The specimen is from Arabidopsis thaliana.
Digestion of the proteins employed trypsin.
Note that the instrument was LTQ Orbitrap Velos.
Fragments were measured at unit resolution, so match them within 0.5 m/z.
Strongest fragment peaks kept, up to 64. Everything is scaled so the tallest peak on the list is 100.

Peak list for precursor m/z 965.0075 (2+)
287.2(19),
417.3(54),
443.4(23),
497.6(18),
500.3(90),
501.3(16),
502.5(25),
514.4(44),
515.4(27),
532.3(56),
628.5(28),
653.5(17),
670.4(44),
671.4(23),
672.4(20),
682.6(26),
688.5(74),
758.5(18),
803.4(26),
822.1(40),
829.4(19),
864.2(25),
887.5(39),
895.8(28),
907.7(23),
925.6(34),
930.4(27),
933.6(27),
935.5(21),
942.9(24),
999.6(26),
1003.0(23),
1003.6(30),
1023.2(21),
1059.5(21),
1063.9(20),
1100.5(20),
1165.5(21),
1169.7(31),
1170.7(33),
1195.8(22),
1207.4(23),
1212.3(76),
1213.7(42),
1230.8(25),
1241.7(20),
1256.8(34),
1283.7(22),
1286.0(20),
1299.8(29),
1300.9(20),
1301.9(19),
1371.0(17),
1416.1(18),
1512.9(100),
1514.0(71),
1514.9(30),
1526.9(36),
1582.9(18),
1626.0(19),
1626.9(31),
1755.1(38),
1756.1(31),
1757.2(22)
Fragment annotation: 287.2 -> b2 or y2-NH3; 417.3 -> y3; 443.4 -> b4; 500.3 -> b5; 501.3 -> b5 isotope; 502.5 -> y8++; 514.4 -> y4-H2O; 532.3 -> y4; 670.4 -> y5-H2O; 682.6 -> b7-H2O; 688.5 -> y5; 803.4 -> y6; 822.1 -> y15++; 887.5 -> y7-NH3; 895.8 -> y16++; 1003.6 -> y8; 1241.7 -> b12; 1299.8 -> y11-NH3; 1300.9 -> y11-NH3 isotope; 1512.9 -> b14; 1514.0 -> b14 isotope; 1526.9 -> y14-NH3; 1626.0 -> b15; 1755.1 -> b16; 1756.1 -> b16 isotope
Candidate: [Delta:H(2)C(2)]-IFVGGLSPEVTDRDLER 90%
Calculated mass: 1928.0003 Da; Precursor mass error: +0.1 ppm; Cleavages seen: 11 of 16; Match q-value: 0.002; Observed mass: 1928.000 Da